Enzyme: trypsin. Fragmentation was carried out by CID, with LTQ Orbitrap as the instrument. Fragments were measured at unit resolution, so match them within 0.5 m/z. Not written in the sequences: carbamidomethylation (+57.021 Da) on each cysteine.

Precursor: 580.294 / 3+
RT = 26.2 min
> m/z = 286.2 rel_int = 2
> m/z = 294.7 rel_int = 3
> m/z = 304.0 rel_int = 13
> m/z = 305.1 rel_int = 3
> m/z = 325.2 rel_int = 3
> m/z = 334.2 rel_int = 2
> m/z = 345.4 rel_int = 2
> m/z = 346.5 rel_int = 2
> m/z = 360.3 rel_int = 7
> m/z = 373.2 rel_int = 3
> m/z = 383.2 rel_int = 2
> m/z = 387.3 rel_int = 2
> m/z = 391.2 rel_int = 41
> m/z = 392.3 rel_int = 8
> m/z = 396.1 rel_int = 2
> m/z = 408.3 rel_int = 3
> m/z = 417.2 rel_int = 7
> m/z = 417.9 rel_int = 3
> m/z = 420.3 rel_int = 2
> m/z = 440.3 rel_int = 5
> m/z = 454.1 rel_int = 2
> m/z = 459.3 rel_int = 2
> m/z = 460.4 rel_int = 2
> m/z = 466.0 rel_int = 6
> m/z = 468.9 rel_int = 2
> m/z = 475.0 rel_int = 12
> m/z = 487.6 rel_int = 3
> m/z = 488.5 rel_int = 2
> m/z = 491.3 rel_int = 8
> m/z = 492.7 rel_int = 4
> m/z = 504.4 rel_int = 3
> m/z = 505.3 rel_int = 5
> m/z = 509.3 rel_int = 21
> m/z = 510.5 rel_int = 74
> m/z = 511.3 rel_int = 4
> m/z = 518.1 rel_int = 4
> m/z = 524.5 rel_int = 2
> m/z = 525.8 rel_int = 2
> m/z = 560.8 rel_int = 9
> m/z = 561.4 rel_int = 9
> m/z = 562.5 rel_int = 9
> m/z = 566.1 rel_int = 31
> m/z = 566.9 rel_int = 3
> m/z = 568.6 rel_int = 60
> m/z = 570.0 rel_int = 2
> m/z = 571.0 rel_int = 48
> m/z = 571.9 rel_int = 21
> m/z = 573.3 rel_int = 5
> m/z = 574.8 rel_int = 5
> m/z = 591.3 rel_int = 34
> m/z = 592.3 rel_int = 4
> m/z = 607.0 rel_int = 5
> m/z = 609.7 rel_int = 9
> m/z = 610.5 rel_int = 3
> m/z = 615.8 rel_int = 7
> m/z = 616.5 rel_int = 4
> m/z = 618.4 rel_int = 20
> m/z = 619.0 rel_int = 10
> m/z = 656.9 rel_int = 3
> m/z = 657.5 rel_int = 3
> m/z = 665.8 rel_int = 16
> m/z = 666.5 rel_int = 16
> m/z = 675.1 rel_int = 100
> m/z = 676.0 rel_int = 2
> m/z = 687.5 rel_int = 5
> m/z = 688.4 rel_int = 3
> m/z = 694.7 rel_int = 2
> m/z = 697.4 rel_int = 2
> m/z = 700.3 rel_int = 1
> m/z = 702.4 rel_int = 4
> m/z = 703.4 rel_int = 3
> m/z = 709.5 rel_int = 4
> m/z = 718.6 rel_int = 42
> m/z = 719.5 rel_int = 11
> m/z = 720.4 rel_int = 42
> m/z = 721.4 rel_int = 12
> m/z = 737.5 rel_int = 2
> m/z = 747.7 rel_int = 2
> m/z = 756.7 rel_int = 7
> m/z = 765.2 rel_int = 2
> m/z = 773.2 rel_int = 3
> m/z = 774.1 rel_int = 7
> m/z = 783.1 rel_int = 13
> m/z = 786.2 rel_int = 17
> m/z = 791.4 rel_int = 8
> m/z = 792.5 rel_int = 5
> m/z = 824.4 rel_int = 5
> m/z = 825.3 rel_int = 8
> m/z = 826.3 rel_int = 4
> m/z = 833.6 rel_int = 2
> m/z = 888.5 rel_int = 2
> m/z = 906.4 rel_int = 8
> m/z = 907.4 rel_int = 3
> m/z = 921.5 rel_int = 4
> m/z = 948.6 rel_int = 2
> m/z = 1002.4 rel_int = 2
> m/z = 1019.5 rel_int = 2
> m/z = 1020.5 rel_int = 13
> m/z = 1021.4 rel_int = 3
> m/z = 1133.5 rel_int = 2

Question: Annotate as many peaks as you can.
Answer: 391.2: y3, 504.4: y4, 591.3: y5, 720.4: y6, 791.4: y7, 906.4: y8, 1020.5: y9, 615.8: y11++, 325.2: b3, 509.3: b5, 417.2: b8++, 948.6: b9, 475.0: b9++, 1019.5: b10, 510.5: b10++, 574.8: b11++, 618.4: b12++, 675.1: b13++, 718.6: b14++, 373.2: y3-H2O, 573.3: y5-H2O, 491.3: b5-H2O, 566.1: b11-H2O++, 665.8: b13-H2O++, 304.0: b6++ or y2, 783.1: b15++ or y15-H2O++, 392.3: y3 isotope, 592.3: y5 isotope, 721.4: y6 isotope, 792.5: y7 isotope, 907.4: y8 isotope, 1021.4: y9 isotope

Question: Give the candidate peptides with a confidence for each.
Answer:
#1 RAPPSPLNDAESLSER [secure]

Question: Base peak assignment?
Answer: The ion observed at m/z 675.1 is b13++. It represents the first 13 residues (RAPPSPLNDAESL), charge 2+.

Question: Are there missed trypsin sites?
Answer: 1 skipped, after R1.

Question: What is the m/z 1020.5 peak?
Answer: That peak, m/z 1020.5, is y9: the last 9 residues (NDAESLSER), charge 1+.